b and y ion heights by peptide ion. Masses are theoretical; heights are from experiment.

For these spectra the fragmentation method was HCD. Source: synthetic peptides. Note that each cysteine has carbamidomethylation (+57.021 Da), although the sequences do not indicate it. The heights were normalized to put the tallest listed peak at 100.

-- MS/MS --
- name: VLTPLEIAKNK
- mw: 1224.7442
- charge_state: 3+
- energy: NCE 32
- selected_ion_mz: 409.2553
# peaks
147.113 <10> y1
213.160 <36> b2
261.156 <30> y2
287.190 <3> y5 2+
351.711 <2> y6 2+
389.251 <17> y3
408.253 <10> y7 2+
456.779 <100> y8 2+
460.288 <37> y4
507.303 <29> y9 2+
573.372 <36> y5
653.387 <2> b6
702.414 <62> y6
815.499 <43> y7
912.551 <19> y8

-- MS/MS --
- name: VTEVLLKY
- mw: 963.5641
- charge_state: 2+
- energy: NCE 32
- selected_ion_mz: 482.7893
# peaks
182.081 <59> y1
201.123 <58> b2
310.176 <100> y2
330.166 <52> b3
423.260 <41> y3
429.234 <9> b4
536.344 <25> y4
542.318 <5> b5
635.413 <37> y5
764.455 <44> y6
865.503 <43> y7

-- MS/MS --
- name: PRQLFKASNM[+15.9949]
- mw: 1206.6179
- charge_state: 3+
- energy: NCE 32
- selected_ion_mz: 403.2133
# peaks
127.584 <2> b2 2+
166.053 <51> y1
191.614 <16> b3 2+
248.156 <12> b4 2+
254.161 <56> b2
280.096 <3> y2
321.690 <4> b5 2+
382.220 <79> b3
385.737 <13> b6 2+
421.256 <39> b7 2+
464.772 <16> b8 2+
495.304 <86> b4
521.793 <9> b9 2+
642.372 <100> b5
770.467 <20> b6
841.504 <4> b7

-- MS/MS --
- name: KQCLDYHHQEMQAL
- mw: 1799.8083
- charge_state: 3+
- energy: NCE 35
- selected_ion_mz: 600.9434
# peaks
132.102 <67> y1
203.139 <36> y2
257.161 <6> b2
331.198 <1> y3
417.191 <4> b3
530.276 <4> b4
541.745 <15> b8 2+
605.775 <31> b9 2+
645.302 <18> b5
670.296 <100> b10 2+
735.816 <44> b11 2+
799.846 <25> b12 2+
808.366 <4> b6
835.364 <7> b13 2+
945.425 <18> b7
1082.484 <8> b8

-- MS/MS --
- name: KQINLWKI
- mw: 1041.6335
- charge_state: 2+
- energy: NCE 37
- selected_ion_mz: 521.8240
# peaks
132.102 <24> y1
257.161 <19> b2
260.197 <100> y2
370.245 <24> b3
446.276 <24> y3
484.288 <19> b4
597.372 <57> b5
673.403 <19> y5
783.451 <33> b6
786.487 <14> y6
914.546 <10> y7

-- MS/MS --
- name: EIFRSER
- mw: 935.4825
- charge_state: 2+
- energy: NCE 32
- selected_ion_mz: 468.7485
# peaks
175.119 <100> y1
243.134 <13> b2
274.151 <4> y4 2+
304.162 <4> y2
347.685 <12> y5 2+
391.194 <49> y3
404.227 <66> y6 2+
546.303 <12> b4
633.336 <10> b5
694.363 <6> y5
762.378 <37> b6

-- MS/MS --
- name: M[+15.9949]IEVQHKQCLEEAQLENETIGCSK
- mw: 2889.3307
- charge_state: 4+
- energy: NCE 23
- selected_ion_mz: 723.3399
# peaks
147.113 <9> y1
234.145 <8> y2
394.175 <4> y3
451.197 <41> y4
454.711 <6> y8 2+
538.253 <9> b13 3+
564.281 <34> y5
575.774 <5> y10 2+
580.940 <20> b14 3+
617.296 <4> b5
618.634 <5> b15 3+
642.315 <6> b10 2+
661.648 <9> b16 3+
665.329 <51> y6
675.322 <7> y12 2+
699.663 <6> b17 3+
706.837 <6> b11 2+
742.677 <18> b18 3+
771.358 <16> b12 2+
776.360 <9> b19 3+
794.371 <19> y7
806.877 <19> b13 2+
870.906 <100> b14 2+
908.414 <50> y8
927.448 <31> b15 2+
940.922 <9> y16 2+
991.969 <35> b16 2+
1037.457 <18> y9
1048.991 <8> b17 2+
1113.512 <4> b18 2+
1150.541 <8> y10

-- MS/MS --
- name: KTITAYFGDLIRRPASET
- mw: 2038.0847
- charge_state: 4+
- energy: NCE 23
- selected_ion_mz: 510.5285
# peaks
120.066 <6> y1
339.695 <1> b6 2+
343.234 <2> b3
413.229 <1> b7 2+
444.282 <5> b4
454.577 <23> y12 3+
465.262 <2> y8 2+
508.932 <19> y13 3+
515.319 <49> b5
521.804 <3> y9 2+
579.317 <6> y10 2+
607.828 <85> y11 2+
640.683 <13> b17 3+
678.382 <28> b6
681.362 <100> y12 2+
762.894 <20> y13 2+
798.412 <4> y14 2+

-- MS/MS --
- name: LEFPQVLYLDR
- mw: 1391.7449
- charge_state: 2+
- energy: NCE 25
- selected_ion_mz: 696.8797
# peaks
175.119 <4> y1
243.134 <66> b2
290.146 <3> y2
390.202 <17> b3
403.230 <5> y3
453.756 <1> y7 2+
487.255 <1> b4
502.282 <98> y8 2+
566.293 <14> y4
575.816 <100> y9 2+
615.314 <2> b5
679.377 <19> y5
714.382 <5> b6
778.446 <11> y6
827.466 <3> b7
906.504 <8> y7
990.529 <1> b8
1003.557 <75> y8
1150.625 <20> y9
1279.668 <2> y10

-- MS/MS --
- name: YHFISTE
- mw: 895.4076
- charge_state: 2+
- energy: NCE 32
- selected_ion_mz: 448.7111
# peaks
148.060 <67> y1
249.108 <18> y2
301.130 <100> b2
448.198 <91> b3
561.282 <11> b4
648.314 <4> b5
749.362 <1> b6

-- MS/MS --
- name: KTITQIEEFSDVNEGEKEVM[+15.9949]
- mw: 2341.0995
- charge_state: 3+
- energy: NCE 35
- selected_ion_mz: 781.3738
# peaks
166.053 <100> y1
230.150 <7> b2
265.122 <15> y2
343.234 <6> b3
444.282 <3> b4
472.258 <5> b8 2+
522.259 <19> y4
572.340 <14> b5
583.256 <2> y10 2+
646.822 <3> b11 2+
651.302 <5> y5
685.424 <18> b6
708.323 <35> y6
814.467 <16> b7
837.366 <14> y7
943.509 <25> b8
951.409 <19> y8
1090.578 <9> b9
1292.637 <12> b11

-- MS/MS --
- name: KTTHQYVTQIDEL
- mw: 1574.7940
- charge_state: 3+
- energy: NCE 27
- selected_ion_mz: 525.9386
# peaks
132.102 <54> y1
261.145 <9> y2
376.171 <3> y3
380.193 <4> b6 2+
429.727 <10> b7 2+
468.257 <5> b4
480.251 <9> b8 2+
544.280 <100> b9 2+
596.315 <5> b5
600.822 <41> b10 2+
658.336 <93> b11 2+
722.857 <39> b12 2+
759.378 <5> b6
858.447 <22> b7
959.495 <8> b8
1087.553 <12> b9

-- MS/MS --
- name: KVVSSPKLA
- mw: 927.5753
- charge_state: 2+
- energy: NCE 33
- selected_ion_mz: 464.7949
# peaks
203.139 <55> y2
228.171 <27> b2
327.239 <23> b3
331.234 <18> y3
363.729 <9> b7 2+
414.271 <9> b4
420.271 <23> b8 2+
428.287 <100> y4
501.303 <59> b5
515.319 <23> y5
598.356 <18> b6
602.351 <32> y6
701.419 <91> y7
726.451 <45> b7
800.488 <41> y8